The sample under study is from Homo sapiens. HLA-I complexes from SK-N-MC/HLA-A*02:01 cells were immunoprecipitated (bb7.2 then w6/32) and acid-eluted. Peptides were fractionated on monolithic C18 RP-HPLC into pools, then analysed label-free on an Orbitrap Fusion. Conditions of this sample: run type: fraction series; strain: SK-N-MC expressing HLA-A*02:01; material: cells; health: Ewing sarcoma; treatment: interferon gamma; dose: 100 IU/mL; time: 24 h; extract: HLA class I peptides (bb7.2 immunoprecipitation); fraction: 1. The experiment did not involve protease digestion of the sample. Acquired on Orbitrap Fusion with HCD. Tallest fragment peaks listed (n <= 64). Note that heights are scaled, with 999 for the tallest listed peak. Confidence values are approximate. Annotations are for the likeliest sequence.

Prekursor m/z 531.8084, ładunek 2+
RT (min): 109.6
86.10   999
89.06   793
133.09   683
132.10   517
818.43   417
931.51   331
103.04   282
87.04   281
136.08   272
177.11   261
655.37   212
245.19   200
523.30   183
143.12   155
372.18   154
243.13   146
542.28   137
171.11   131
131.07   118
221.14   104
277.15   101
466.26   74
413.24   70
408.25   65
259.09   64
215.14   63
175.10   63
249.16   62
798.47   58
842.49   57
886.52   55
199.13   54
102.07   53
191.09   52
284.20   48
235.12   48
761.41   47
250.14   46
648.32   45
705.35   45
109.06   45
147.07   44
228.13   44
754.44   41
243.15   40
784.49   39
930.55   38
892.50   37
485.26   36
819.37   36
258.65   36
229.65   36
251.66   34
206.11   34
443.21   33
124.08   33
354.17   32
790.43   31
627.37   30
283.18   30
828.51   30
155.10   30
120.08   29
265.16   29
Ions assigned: y1 +L 132.10, y2 +L 245.19, y3 +Y 408.25, y7 892.50, b2 +AV 171.11, b3 +L 284.20, b4 +E 413.24, b5 +E 542.28, b6 +I 655.37, b7 +Y 818.43, b8 +L 931.51, y6-H2O 761.41, a2 143.12, a6 627.37, a7 790.43, internal LE-CO 215.14, internal LE 243.13, internal IY-CO 249.16, internal EE 259.09, internal IY 277.15, internal LEE-H2O 354.17, internal LEE 372.18, internal LEEI 485.26, L/I immonium 86.10, Y immonium 136.08
Sequences that fit:
- AVLEEIYLL (very high, 99%)
PTMs: none | Molecular formula: C51H83N9O15 | Calculated mass: 1061.6009 Da | Intensity explained: 52% | Backbone bonds with an ion: 7 of 8 | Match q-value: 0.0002 | Protein match: Intermembrane lipid transfer protein VPS13A (VPS13A, Q96RL7) | Observed mass: 1061.602 Da | Order taken from the database: A1-V2